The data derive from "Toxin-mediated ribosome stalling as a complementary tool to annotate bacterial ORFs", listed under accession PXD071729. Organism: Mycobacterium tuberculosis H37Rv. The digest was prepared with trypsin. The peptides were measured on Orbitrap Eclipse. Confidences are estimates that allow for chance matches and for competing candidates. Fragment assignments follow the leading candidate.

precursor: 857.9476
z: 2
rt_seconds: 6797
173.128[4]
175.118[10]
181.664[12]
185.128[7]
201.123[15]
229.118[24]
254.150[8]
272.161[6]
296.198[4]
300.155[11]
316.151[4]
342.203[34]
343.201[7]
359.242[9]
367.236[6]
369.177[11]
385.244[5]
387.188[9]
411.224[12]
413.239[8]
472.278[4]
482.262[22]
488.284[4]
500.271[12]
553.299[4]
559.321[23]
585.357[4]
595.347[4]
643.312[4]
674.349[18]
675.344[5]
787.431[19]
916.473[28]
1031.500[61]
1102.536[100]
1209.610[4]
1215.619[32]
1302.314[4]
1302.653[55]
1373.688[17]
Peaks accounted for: [(175.118, "y1 +R"), (359.242, "y3 +AL"), (488.284, "y4 +E"), (559.321, "y5 +A"), (674.349, "y6 +D"), (787.431, "y7 +L"), (916.473, "y8 +E"), (1031.500, "y9 +D"), (1102.536, "y10 +A"), (1215.619, "y11 +L"), (1302.653, "y12 +S"), (1373.688, "y13 +A"), (229.118, "b2 +ID"), (342.203, "b3 +L"), (413.239, "b4 +A"), (500.271, "b5 +S"), (643.312, "y12-NH3^2"), (482.262, "b5-H2O"), (595.347, "b6-H2O"), (201.123, "a2"), (385.244, "a4"), (472.278, "a5"), (185.128, "int LA"), (254.150, "int LAS-H2O"), (272.161, "int LAS"), (300.155, "int DLA"), (387.188, "int DLAS")]
Top hit: IDLASLADELDAEALR (very strong)
Modifications: none
Chemical formula: C73H123N19O28
Theoretical neutral mass: 1713.8785 Da
Share of listed intensity explained: 87%
Species: Mycobacterium tuberculosis
Observed mass: 1713.881 Da